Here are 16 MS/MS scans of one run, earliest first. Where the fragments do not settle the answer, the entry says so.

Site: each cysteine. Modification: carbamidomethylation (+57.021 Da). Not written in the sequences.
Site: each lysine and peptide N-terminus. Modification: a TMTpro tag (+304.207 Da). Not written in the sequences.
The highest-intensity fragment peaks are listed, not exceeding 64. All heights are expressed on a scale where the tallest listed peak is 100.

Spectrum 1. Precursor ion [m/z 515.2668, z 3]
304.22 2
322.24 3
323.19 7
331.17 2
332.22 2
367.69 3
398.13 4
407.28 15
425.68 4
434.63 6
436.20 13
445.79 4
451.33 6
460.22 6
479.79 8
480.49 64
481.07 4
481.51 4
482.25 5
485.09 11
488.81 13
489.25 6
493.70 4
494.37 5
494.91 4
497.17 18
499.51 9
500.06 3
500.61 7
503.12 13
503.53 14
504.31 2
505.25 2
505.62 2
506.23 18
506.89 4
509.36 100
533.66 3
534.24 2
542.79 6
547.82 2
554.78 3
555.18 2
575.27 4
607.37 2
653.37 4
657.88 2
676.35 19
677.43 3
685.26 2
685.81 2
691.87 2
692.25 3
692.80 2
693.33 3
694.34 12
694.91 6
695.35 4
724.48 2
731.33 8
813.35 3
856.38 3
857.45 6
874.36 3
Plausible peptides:
  MPPTHTDEGVR (prob. 0.99)
Modifications: only the fixed ones | Formula: C59[13C]7H107N17[15N]2O21S
Fragment matches:
ion	m/z
y3	331.17
y7²⁺	407.28
b1	436.20
y4	460.22
b6²⁺	485.09
y9-H2O²⁺	497.17
a2	505.25
y9²⁺	506.23
precursor-H2O³⁺	509.36
y5	575.27
y6	676.35
y6 M+1	677.43
b4	731.33
y7	813.35

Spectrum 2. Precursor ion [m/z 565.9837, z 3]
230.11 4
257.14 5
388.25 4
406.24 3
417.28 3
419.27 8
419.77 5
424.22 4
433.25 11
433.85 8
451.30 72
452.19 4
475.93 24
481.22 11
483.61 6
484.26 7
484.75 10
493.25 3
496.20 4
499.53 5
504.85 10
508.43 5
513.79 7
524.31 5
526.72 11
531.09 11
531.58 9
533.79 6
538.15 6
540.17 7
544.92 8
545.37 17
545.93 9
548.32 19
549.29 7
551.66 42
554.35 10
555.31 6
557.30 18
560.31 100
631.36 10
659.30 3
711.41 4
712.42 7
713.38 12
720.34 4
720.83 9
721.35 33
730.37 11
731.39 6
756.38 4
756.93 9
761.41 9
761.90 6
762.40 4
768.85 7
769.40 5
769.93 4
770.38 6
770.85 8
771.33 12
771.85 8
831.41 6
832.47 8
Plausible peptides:
  TPAGPHTAELIER (prob. 0.99)
Modifications: only the fixed ones | Formula: C68[13C]7H123N19[15N]2O23 | Species: Streptomyces formicae
Fragment matches:
ion	m/z
b1	406.24
y3	417.28
b6²⁺	433.25
y8-H2O²⁺	475.93
y8²⁺	484.75
precursor-H2O³⁺	560.31
b4	631.36
y5	659.30
y6-NH3	713.38
y6	730.37
y6 M+1	731.39
b12²⁺	761.41
y7	831.41

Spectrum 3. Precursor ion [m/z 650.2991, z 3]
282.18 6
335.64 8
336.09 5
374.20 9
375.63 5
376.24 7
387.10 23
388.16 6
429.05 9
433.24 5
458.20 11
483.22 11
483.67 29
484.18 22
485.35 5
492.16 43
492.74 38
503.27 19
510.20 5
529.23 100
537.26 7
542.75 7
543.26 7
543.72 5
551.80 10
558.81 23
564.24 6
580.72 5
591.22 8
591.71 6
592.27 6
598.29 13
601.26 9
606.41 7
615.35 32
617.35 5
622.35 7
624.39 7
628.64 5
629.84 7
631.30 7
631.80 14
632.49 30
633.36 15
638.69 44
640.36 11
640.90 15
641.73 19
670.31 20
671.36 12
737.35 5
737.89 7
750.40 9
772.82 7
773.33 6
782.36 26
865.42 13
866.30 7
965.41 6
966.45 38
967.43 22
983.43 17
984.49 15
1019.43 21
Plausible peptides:
  GDSWDTPDTPDAPDR (prob. 0.99)
Modifications: only the fixed ones | Formula: C76[13C]7H122N20[15N]2O32 | Species: Streptomyces formicae
Fragment matches:
ion	m/z
y6²⁺	335.64
y3	387.10
y3 M+1	388.16
y4	458.20
y9-H2O²⁺	483.22
y9²⁺	492.16
y10²⁺	542.75
b3	564.24
b8-H2O²⁺	580.72
b9-H2O²⁺	631.30
b9²⁺	640.36
y6	670.31
b4	750.40
b12-H2O²⁺	772.82
b5	865.42
b5 M+1	866.30
y9-H2O	965.41
b6	966.45
b6 M+1	967.43
y9	983.43

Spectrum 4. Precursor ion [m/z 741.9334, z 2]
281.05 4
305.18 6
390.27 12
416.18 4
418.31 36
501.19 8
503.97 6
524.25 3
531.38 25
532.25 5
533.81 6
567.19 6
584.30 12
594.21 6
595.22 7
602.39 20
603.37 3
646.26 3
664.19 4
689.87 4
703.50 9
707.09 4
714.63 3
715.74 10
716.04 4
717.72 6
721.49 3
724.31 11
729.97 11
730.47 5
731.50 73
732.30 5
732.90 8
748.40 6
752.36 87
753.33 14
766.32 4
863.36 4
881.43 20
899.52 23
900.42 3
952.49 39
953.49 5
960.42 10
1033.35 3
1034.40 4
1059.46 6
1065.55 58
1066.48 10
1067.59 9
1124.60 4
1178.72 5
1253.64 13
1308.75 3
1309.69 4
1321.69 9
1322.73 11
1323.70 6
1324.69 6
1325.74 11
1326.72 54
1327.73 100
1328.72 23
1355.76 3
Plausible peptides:
  LLAEPAPAGPSR (prob. 0.99)
Modifications: only the fixed ones | Formula: C60[13C]7H112N16[15N]2O19 | Species: Streptomyces formicae
Fragment matches:
ion	m/z
a1	390.27
y4	416.18
b1	418.31
b2	531.38
b2 M+1	532.25
y6-NH3	567.19
y6	584.30
b3	602.39
b3 M+1	603.37
a4	703.50
b4	731.50
b4 M+1	732.30
precursor-H2O²⁺	732.90
y8	752.36
y8 M+1	753.33
y9-H2O	863.36
y9	881.43
b6	899.52
b6 M+1	900.42
y10	952.49
y10 M+1	953.49
y11	1065.55
y11 M+1	1066.48
b9	1124.60
b11	1308.75

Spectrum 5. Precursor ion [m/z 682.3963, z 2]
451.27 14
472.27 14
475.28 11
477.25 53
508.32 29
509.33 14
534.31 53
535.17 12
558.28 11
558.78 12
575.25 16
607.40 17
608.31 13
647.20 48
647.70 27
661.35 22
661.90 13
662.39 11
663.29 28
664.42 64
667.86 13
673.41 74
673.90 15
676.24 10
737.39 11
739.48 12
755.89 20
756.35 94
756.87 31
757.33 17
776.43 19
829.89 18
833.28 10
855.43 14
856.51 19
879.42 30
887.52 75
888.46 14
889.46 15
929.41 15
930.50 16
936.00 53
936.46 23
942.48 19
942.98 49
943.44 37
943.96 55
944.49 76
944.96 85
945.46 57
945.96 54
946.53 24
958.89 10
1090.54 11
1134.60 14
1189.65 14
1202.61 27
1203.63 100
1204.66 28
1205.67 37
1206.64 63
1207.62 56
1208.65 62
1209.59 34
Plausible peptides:
  GDSVLLSGGVR (prob. 0.90)
Modifications: only the fixed ones | Formula: C52[13C]7H103N15[15N]2O19 | Species: Streptomyces formicae
Fragment matches:
ion	m/z
y5	475.28
b2	477.25
b4	663.29
precursor-H2O²⁺	673.41
b5	776.43
y9	887.52
y9 M+1	888.46
b6	889.46
b9	1090.54
b10	1189.65

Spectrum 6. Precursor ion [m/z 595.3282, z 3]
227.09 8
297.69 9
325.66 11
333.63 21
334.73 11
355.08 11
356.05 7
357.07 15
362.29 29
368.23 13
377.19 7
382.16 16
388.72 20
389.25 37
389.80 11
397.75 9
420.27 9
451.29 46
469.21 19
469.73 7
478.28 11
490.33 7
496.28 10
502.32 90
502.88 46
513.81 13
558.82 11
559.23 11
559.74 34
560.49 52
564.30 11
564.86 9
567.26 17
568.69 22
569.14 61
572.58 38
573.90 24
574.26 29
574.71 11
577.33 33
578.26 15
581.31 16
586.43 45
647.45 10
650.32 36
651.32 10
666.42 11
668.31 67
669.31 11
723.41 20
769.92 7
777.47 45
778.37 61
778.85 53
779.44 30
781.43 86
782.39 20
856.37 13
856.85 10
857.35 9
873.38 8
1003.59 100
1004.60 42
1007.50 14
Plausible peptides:
  DM(ox)TLPEPIAHIAR (prob. 0.99)
Modifications: oxidation on M2 | Formula: C72[13C]7H131N19[15N]2O23S | Species: Streptomyces formicae
Fragment matches:
ion	m/z
y7²⁺	389.25
b1	420.27
y4-H2O	478.28
y4	496.28
y9²⁺	502.32
y10²⁺	559.23
y5 or b2	567.26
b3-H2O	650.32
b3-H2O M+1	651.32
b3	668.31
b3 M+1	669.31
b11²⁺	769.92
y7	777.47
b4	781.43
b4 M+1	782.39
y9	1003.59
y9 M+1	1004.60
b6	1007.50

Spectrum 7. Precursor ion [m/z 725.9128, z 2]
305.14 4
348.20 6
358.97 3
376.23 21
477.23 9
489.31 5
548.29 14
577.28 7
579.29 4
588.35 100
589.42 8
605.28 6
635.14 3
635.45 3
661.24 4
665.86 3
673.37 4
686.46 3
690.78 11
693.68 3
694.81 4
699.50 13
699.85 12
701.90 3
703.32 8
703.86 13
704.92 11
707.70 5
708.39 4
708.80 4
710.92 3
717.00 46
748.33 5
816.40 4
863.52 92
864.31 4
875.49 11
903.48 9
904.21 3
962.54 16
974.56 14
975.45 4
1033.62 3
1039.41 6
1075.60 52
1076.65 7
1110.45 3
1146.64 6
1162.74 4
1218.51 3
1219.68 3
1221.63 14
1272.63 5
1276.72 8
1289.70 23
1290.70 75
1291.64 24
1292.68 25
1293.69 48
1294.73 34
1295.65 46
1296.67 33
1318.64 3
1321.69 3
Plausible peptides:
  ATASLDVLSGGR (prob. 0.99)
Modifications: only the fixed ones | Formula: C55[13C]7H108N16[15N]2O21 | Species: Streptomyces formicae
Fragment matches:
ion	m/z
a1	348.20
y4 or b1	376.23
b2	477.23
y5	489.31
b3	548.29
y6	588.35
y6 M+1	589.42
b4	635.45
y7	703.32
precursor-H2O²⁺	717.00
b5	748.33
y8	816.40
b6	863.52
y9	903.48
b7	962.54
y10	974.56
y10 M+1	975.45
y11	1075.60
y11 M+1	1076.65
b9	1162.74
b10	1219.68
b11	1276.72

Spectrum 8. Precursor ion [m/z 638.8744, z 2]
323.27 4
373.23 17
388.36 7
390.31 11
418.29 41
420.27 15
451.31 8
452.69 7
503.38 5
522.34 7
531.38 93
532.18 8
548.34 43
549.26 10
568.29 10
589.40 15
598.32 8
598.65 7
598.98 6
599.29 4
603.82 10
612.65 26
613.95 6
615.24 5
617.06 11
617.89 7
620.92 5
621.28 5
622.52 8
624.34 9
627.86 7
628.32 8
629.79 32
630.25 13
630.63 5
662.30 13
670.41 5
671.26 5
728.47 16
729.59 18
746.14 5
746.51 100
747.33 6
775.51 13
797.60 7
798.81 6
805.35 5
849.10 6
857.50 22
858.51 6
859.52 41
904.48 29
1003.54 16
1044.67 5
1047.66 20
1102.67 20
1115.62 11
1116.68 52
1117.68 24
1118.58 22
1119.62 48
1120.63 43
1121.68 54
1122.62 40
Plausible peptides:
  DELIEVVR (prob. 0.99)
Modifications: only the fixed ones | Formula: C50[13C]7H98N12[15N]2O18 | Species: Streptomyces formicae
Fragment matches:
ion	m/z
y3	373.23
b1	420.27
b2	549.26
y5-NH3	598.32
precursor-H2O²⁺	629.79
b3	662.30
y6	728.47
b4	775.51
y7	857.50
y7 M+1	858.51
b5	904.48
b6	1003.54
b7	1102.67

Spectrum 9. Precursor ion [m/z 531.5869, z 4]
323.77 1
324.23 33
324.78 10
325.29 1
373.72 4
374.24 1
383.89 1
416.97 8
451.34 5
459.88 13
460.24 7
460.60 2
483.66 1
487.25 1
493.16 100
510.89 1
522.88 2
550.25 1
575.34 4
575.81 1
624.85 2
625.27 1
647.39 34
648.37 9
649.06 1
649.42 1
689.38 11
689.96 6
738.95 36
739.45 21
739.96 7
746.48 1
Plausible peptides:
  SDPIKVEVPVK (prob. 0.99)
Modifications: only the fixed ones | Formula: C79[13C]21H170N16[15N]6O26 | Species: Streptomyces formicae
Fragment matches:
ion	m/z
y3²⁺	324.23
y4²⁺	373.72
y1	451.34
b5²⁺	575.34
y3	647.39
y3 M+1	648.37
b7²⁺ or a4	689.38
b8²⁺	738.95

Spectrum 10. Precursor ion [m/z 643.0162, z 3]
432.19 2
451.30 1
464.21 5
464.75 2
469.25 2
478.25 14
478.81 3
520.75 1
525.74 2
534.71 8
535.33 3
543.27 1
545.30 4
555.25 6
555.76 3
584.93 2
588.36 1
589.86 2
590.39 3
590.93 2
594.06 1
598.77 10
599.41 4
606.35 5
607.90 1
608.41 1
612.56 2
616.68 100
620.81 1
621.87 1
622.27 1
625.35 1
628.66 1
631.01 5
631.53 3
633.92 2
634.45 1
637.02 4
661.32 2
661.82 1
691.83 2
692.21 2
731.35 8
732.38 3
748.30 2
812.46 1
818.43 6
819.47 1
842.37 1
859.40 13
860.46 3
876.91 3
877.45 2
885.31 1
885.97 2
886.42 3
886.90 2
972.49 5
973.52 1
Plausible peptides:
  SLTPDHLQWLQER (prob. 0.99)
Modifications: only the fixed ones | Formula: C80[13C]7H136N22[15N]2O25 | Species: Streptomyces formicae
Fragment matches:
ion	m/z
b7²⁺	534.71
y4	545.30
y8²⁺	555.25
b8²⁺	598.77
b3	606.35
y10²⁺	661.32
b9²⁺	691.83
y5	731.35
y5 M+1	732.38
b10²⁺	748.30
b5	818.43
b5 M+1	819.47
y6	859.40
y6 M+1	860.46
b12²⁺	876.91
y7	972.49
y7 M+1	973.52

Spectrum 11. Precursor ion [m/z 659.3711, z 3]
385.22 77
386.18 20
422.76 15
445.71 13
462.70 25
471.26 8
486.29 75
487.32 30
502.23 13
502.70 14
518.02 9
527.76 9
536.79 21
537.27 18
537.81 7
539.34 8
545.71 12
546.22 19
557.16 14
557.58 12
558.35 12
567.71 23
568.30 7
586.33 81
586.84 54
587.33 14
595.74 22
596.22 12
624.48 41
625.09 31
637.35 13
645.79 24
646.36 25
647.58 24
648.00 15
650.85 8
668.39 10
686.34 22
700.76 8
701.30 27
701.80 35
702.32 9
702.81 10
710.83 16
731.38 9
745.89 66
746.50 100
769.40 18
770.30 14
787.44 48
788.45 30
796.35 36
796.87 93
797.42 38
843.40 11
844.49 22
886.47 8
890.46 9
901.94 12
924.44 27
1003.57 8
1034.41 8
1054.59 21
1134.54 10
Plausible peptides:
  LANTADLSVTEATPLR (prob. 0.99)
Modifications: only the fixed ones | Formula: C79[13C]7H147N21[15N]2O29 | Species: Streptomyces formicae
Fragment matches:
ion	m/z
y3	385.22
y3 M+1	386.18
b2-H2O	471.26
y4	486.29
y5-H2O	539.34
b8²⁺	545.71
y5	557.16
b9-H2O²⁺ or b3-NH3	586.33
b10²⁺	645.79
y6-H2O	668.39
y6	686.34
b12²⁺	745.89
y7-H2O	769.40
y7	787.44
y7 M+1	788.45
b13²⁺	796.87
y8	886.47
b6	890.46
b7	1003.57

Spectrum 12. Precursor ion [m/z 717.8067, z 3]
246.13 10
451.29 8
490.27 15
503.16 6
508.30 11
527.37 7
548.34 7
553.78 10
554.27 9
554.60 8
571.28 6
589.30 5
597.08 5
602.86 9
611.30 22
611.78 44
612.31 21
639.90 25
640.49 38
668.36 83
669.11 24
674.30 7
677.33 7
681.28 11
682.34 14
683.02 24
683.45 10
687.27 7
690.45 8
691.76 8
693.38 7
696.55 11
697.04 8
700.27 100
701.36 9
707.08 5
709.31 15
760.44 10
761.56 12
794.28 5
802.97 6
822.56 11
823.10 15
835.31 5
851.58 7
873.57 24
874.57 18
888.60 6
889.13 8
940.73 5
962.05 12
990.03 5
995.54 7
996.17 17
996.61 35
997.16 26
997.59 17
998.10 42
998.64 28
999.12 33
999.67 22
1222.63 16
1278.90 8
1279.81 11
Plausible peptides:
  ATALVLPQLKGK (prob. 0.90)
Modifications: only the fixed ones | Formula: C81[13C]21H178N18[15N]6O24
Fragment matches:
ion	m/z
y1	451.29
y2-H2O	490.27
y2	508.30
y4²⁺	527.37
b3	548.34
y6²⁺	639.90
y7²⁺	696.55
b5	760.44
y9²⁺	802.97
b10²⁺	822.56
b6	873.57
y11²⁺	888.60
y3	940.73
y6	1278.90

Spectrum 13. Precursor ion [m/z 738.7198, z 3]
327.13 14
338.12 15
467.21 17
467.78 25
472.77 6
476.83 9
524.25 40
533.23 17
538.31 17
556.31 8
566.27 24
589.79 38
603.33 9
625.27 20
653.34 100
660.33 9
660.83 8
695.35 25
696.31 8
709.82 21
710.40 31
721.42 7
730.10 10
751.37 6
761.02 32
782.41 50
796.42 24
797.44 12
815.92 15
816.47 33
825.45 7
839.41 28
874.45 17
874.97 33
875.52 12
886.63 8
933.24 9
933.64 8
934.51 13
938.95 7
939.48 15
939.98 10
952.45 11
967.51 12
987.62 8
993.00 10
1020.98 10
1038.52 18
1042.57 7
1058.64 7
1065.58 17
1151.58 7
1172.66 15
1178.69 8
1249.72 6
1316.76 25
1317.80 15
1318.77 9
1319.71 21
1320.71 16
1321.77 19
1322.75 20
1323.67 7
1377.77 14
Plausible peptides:
  VAGLSTELEDVTEVEYR (prob. 0.90)
Modifications: only the fixed ones | Formula: C90[13C]7H157N21[15N]2O35 | Species: Streptomyces formicae
Fragment matches:
ion	m/z
y2	338.12
y3	467.21
b8²⁺	538.31
y4	566.27
b9²⁺	603.33
b10²⁺	660.33
y5	695.35
y5 M+1	696.31
b11²⁺	709.82
b12-H2O²⁺	751.37
y6	796.42
y6 M+1	797.44
b13-H2O²⁺	815.92
b14²⁺	874.45
b15²⁺	939.48
b16²⁺	1020.98
b10	1319.71
b10 M+1	1320.71

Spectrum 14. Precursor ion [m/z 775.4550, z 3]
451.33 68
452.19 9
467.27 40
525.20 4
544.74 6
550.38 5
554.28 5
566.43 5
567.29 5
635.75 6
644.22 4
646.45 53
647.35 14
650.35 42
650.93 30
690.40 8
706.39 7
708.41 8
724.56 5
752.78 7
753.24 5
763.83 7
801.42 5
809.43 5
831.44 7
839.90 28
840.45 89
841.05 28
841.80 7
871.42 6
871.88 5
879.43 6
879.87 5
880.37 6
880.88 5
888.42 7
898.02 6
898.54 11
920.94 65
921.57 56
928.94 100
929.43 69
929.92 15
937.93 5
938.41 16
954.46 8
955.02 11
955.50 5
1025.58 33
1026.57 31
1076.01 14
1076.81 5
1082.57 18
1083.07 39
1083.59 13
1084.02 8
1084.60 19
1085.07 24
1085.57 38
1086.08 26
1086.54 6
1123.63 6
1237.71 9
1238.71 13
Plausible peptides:
  LIDEGVRPDSPVVLLLER (prob. 0.90)
Modifications: only the fixed ones | Formula: C98[13C]7H179N25[15N]2O31 | Species: Streptomyces formicae
Fragment matches:
ion	m/z
b3	646.45
b3 M+1	647.35
b9²⁺	650.35
y15²⁺	840.45
y8	938.41
b15²⁺	955.02
y9	1025.58
b17²⁺	1076.01
y11	1237.71

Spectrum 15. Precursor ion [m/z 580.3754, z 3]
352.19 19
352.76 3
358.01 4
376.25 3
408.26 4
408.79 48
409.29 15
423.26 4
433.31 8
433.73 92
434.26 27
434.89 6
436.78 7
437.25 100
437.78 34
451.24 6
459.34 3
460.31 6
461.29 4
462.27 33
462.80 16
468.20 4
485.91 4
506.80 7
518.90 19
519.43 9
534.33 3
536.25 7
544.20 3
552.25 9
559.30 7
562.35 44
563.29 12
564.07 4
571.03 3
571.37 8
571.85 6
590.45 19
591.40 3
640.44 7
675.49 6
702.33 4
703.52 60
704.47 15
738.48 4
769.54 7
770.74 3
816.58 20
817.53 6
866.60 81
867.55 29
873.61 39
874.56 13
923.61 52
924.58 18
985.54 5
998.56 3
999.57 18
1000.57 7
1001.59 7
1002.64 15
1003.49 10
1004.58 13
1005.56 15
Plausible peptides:
  TALLLGPPLVTLAR (prob. 0.50)
  TALLLGPPLVALTR (prob. 0.45)
Fragment matches for the first candidate:
ion	m/z
b5²⁺	408.79
y8²⁺	433.73
b2-H2O	459.34
y4	460.31
y9²⁺	462.27
b7²⁺	485.91
y10²⁺	518.90
a3	562.35
b3	590.45
b3 M+1	591.40
b10²⁺	640.44
b4	703.52
b4 M+1	704.47
y7	769.54
y7 M+1	770.74
b5	816.58
b5 M+1	817.53
y8	866.60
y8 M+1	867.55
b6	873.61
b6 M+1	874.56
y9	923.61
y9 M+1	924.58

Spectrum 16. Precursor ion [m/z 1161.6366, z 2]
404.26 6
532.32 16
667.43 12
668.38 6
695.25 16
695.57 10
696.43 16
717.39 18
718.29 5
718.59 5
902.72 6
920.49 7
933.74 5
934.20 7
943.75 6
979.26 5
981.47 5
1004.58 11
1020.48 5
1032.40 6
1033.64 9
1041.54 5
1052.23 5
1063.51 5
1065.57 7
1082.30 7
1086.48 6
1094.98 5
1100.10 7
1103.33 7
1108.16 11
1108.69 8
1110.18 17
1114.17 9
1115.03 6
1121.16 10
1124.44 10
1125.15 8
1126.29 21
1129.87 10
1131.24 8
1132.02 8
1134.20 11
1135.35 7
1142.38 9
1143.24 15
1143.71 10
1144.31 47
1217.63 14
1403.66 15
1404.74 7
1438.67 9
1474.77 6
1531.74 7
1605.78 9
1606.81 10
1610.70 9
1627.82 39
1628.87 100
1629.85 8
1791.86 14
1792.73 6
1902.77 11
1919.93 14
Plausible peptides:
  VQYPGAGEALLSDLTQLSR (prob. 0.90)
Modifications: only the fixed ones | Formula: C96[13C]7H169N25[15N]2O33 | Species: Streptomyces formicae
Fragment matches:
ion	m/z
b1	404.26
b2	532.32
a3	667.43
b3	695.25
y6	717.39
y6 M+1	718.29
b6	920.49
y9	1032.40
b11	1403.66
b11 M+1	1404.74
b13	1605.78
b13 M+1	1606.81
y16-NH3	1610.70
y16	1627.82
a15	1791.86
a16	1919.93

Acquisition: The material is from Streptomyces formicae. The sample: material: whole-cell biomass; medium: SFM agar; time: 5 days growth. Protein digestion was performed with trypsin. Acquisition: CID on Orbitrap Eclipse. MS2 resolution: low (0.5 m/z tolerance).